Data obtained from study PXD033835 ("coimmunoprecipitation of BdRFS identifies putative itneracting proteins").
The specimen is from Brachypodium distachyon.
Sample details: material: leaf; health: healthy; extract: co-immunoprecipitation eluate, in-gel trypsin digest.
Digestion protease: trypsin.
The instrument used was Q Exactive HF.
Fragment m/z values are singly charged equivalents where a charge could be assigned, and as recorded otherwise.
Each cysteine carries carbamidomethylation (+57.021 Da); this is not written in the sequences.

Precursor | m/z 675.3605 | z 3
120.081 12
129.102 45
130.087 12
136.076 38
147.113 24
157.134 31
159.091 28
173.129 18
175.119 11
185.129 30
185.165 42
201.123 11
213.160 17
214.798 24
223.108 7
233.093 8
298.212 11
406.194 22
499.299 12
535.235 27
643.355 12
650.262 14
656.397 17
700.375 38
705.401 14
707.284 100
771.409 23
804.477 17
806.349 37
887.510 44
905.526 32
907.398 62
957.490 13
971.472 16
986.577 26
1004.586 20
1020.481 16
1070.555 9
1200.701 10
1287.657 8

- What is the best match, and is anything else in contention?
  ALLAAGHAVTVLTVGDEGSDK
Posterior probability: 99%

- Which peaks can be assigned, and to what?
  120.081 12 unassigned
129.102 45 y1-H2O
130.087 12 y1-NH3
136.076 38 unassigned
147.113 24 y1
157.134 31 a2
159.091 28 unassigned
173.129 18 int(VT-CO)
175.119 11 unassigned
185.129 30 b2
185.165 42 int(VL-CO)
201.123 11 int(VT)
213.160 17 int(VL)
214.798 24 unassigned
223.108 7 unassigned
233.093 8 unassigned
298.212 11 b3
406.194 22 y4
499.299 12 unassigned
535.235 27 y5
643.355 12 unassigned
650.262 14 y6
656.397 17 unassigned
700.375 38 unassigned
705.401 14 b8
707.284 100 y7
771.409 23 unassigned
804.477 17 b9
806.349 37 y8
887.510 44 b10-H2O
905.526 32 b10
907.398 62 y9
957.490 13 unassigned
971.472 16 unassigned
986.577 26 b11-H2O
1004.586 20 b11
1020.481 16 y10
1070.555 9 unassigned
1200.701 10 b13-H2O
1287.657 8 unassigned

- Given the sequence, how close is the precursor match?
  That is an error of +0.5 ppm, since the calculated m/z is 675.3601.

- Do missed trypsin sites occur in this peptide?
  Zero missed sites.